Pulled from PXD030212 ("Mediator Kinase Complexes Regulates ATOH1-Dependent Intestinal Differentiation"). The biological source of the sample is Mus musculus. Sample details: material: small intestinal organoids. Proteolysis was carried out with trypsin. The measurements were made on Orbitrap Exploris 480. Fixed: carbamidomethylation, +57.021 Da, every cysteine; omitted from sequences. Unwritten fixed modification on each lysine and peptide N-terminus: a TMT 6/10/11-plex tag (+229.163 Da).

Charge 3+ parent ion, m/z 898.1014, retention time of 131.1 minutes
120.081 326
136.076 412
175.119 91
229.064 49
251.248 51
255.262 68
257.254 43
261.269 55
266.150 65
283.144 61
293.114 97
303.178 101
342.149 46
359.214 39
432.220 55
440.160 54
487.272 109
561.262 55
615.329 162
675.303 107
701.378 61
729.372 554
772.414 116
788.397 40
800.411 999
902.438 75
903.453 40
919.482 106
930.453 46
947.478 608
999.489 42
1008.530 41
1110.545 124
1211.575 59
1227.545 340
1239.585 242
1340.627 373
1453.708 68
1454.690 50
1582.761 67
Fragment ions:
ion	m/z
y1+	175.119
y2+	303.178
y3+	432.220
y4+	561.262
y5+	675.303
y6+	788.397
y7+	902.438
y8+	999.489
y10+	1227.545
y11+	1340.627
y12+	1453.708
y13+	1582.761
b1+	359.214
b2+	487.272
b3+	615.329
b4+	729.372
b5+	800.411
b6+	947.478
b7+	1110.545
b8+	1239.585
b6-NH3+	930.453
a4+	701.378
a5+	772.414
a6+	919.482
int N[Ammonia-loss]M	229.064
int YE	293.114
int LN[Ammonia-loss]M	342.149
int N[Ammonia-loss]MPN	440.160
imm F	120.081
imm Y	136.076
Potential peptides: {"EQQNAFYEILN[Ammonia-loss]MPNLNEEQR": "70%", "something else": "30%"}
Measured neutral mass: 2691.282 Da